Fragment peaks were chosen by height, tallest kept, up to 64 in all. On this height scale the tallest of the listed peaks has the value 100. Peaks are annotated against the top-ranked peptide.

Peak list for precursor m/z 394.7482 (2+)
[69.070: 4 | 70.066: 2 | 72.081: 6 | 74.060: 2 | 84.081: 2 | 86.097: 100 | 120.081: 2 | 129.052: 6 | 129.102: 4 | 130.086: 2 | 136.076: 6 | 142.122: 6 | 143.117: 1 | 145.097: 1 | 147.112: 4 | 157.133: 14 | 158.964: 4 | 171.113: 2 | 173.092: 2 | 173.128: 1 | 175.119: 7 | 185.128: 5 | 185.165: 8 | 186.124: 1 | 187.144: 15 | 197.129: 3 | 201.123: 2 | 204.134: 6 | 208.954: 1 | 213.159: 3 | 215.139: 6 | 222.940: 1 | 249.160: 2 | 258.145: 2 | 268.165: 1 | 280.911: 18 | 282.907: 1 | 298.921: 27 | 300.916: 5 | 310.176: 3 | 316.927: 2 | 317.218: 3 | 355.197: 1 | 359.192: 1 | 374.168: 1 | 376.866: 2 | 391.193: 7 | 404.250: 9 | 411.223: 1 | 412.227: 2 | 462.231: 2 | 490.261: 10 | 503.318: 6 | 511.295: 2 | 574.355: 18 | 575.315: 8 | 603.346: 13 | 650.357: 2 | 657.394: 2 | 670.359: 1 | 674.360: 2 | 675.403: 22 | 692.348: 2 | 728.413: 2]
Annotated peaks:
ion	m/z
V immonium	72.081
T immonium	74.060
K-NH3 immonium	84.081
L/I immonium	86.097
y(1)-H2O	129.102
y(1)-NH3	130.086
AV-CO internal	143.117
TA-CO internal	145.097
y(1)	147.112
AV internal	171.113
TA internal	173.092
SL-CO internal	173.128
y(2)-H2O	186.124
a(2)	187.144
b(2)-H2O	197.129
SL internal	201.123
y(2)	204.134
b(2)	215.139
AVS internal	258.145
b(3)-H2O	268.165
y(3)	317.218
TAVS internal	359.192
y(4)	404.250
y(5)	503.318
y(6)	574.355
y(7)-H2O	657.394
y(7)	675.403
Top candidate: ITAVSLGK, 99%
Theoretical neutral mass: 787.4804 Da; Precursor mass error: +1.9 ppm; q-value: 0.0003; From protein: DNA-directed RNA polymerase subunit Rpo7 (rpoE', A0A060HG43); Observed mass: 787.482 Da

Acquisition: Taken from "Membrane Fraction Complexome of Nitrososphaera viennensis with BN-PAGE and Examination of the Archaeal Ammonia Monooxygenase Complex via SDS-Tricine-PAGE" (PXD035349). The sample derives from Nitrososphaera viennensis EN76. Recorded for this sample: strain: EN76; material: membrane fraction; medium: freshwater medium with ammonium chloride and pyruvate; setting: continuous bioreactor culture; extract: n-dodecyl-beta-D-maltoside solubilised membrane proteins, gel bands. Proteins were cut into peptides with trypsin. Instrument | Q Exactive HF. The software merged each recognised isotope cluster into one peak at charge 1.